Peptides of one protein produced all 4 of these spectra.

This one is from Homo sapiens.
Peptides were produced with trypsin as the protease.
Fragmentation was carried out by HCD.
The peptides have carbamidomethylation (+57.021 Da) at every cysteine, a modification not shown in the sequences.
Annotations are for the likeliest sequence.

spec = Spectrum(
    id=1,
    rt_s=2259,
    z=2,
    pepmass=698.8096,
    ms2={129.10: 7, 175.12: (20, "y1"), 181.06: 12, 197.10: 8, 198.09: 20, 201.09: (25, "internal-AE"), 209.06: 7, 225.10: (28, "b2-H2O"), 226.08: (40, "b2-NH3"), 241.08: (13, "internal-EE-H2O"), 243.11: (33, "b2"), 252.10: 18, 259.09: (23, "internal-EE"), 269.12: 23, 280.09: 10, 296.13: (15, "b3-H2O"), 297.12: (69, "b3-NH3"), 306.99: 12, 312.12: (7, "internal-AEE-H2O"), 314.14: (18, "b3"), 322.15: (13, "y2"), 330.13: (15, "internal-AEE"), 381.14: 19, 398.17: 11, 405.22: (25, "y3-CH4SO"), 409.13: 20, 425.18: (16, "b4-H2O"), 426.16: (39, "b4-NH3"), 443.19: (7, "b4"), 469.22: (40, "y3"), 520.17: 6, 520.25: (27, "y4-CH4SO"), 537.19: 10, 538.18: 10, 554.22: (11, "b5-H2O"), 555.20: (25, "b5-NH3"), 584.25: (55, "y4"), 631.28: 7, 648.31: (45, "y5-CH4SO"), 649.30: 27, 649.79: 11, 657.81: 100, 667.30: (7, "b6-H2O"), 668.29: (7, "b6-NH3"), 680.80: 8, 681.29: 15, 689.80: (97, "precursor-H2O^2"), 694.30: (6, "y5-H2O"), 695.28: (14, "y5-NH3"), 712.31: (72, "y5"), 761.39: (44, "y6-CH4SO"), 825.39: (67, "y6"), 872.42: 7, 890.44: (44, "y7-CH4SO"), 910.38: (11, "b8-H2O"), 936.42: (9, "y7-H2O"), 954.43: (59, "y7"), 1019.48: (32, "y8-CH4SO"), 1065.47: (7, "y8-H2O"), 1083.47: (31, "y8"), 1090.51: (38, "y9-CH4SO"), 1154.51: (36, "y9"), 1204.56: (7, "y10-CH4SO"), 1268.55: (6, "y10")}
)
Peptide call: QNAEELQDFM[+15.9949]R
Est. probability: 99%
Competing matches: n/a

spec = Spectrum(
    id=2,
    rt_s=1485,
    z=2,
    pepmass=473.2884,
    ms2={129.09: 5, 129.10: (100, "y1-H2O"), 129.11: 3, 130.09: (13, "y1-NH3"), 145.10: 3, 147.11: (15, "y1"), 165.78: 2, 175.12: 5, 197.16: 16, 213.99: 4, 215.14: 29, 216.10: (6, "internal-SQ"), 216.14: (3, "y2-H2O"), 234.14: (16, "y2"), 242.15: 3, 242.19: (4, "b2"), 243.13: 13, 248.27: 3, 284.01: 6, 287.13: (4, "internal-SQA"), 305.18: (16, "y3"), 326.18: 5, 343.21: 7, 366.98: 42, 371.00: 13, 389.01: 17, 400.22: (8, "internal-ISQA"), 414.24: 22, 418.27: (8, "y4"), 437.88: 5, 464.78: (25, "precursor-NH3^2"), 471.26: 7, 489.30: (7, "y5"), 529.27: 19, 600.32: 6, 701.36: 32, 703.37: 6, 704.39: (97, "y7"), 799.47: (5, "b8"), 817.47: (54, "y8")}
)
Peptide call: KISQALASK
Est. probability: 99%
Competing matches: n/a

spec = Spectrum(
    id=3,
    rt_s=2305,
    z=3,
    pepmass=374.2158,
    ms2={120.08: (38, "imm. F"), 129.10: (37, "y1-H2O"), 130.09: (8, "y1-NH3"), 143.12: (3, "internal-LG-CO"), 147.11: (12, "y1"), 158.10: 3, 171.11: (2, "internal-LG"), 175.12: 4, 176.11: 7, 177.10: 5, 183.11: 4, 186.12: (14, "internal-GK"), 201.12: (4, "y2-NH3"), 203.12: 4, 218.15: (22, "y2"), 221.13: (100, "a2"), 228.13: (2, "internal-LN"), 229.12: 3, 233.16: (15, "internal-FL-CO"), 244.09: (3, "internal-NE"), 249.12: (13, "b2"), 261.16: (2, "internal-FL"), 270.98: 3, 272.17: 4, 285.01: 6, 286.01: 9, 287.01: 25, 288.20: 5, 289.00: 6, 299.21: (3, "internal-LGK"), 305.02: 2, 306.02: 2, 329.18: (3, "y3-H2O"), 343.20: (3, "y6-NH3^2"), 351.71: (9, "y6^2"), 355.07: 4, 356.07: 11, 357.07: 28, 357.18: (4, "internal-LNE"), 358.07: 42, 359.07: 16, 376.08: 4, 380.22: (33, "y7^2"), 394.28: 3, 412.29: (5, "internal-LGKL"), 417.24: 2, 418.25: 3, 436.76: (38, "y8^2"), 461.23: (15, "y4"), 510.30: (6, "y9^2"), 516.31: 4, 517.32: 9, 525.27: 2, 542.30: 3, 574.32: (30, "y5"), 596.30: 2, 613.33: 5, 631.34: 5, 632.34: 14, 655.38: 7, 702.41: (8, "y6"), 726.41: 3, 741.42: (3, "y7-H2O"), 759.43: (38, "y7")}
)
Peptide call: TFLGKLNEAK
Est. probability: 99%
Competing matches: n/a

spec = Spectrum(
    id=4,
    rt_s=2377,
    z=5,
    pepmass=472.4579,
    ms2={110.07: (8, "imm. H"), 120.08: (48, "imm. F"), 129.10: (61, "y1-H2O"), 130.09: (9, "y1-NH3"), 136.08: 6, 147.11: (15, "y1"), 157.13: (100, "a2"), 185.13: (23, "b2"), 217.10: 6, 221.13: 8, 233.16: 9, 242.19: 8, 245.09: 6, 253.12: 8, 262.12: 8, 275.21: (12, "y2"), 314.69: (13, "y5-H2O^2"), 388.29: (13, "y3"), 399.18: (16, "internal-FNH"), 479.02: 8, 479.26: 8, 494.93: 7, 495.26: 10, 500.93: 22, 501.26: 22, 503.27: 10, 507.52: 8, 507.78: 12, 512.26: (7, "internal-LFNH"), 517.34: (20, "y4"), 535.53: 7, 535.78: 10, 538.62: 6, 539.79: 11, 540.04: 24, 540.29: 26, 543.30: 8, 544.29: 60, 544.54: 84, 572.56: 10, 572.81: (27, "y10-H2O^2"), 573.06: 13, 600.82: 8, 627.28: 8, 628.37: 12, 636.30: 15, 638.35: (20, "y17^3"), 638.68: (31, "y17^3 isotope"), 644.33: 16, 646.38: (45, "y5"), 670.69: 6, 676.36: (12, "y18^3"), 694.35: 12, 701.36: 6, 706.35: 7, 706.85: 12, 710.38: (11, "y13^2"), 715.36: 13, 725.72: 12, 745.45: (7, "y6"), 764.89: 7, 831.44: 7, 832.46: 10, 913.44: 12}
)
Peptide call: ALFNHIDKSGLKDSSVEELKK
Est. probability: 99%
Competing matches: n/a

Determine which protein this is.
RNA polymerase II-associated protein 3 (RPAP3, Q9H6T3).

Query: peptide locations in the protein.
QNAEELQDFMR (16-26), KISQALASK (243-251), TFLGKLNEAK (361-370), ALFNHIDKSGLKDSSVEELKK (641-661).

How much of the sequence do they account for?
Sequence coverage is 8% (51 of 665 residues).